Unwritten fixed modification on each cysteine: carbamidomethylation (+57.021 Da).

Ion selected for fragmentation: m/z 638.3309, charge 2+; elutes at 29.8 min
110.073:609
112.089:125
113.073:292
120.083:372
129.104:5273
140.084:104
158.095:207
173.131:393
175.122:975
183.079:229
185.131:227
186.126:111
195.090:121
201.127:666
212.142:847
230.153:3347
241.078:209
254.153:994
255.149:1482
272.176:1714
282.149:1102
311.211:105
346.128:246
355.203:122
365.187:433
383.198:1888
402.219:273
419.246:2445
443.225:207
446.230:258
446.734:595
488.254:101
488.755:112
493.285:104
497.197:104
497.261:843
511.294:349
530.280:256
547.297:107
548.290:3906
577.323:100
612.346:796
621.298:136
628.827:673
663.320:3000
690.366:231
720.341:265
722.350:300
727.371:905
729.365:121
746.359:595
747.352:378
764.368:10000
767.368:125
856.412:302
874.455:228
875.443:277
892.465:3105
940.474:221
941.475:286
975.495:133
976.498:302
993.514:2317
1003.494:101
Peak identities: {"112.089": "immonium R-NH3", "120.083": "immonium F", "158.095": "y1-NH3", "175.122": "y1", "212.142": "KT-H2O internal", "230.153": "KT internal", "255.149": "y2-NH3", "272.176": "y2", "346.128": "TDE internal", "402.219": "y3-NH3", "419.246": "y3", "446.734": "y7++", "530.280": "y4-H2O", "548.290": "y4", "663.320": "y5", "746.359": "y6-H2O", "764.368": "y6", "874.455": "y7-H2O", "875.443": "y7-NH3", "892.465": "y7"}
Proposed peptide: [+42.0106]-IEVKTDEFPR, 90%
Calculated mass: 1274.6507 Da
Error: -2.7 ppm
Explained intensity: 60%
Backbone bonds with an ion: 7 of 9
Species: Homo sapiens
Order not shown by the fragments: I1-V3

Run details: Source organism: Homo sapiens. The fragments were produced by HCD.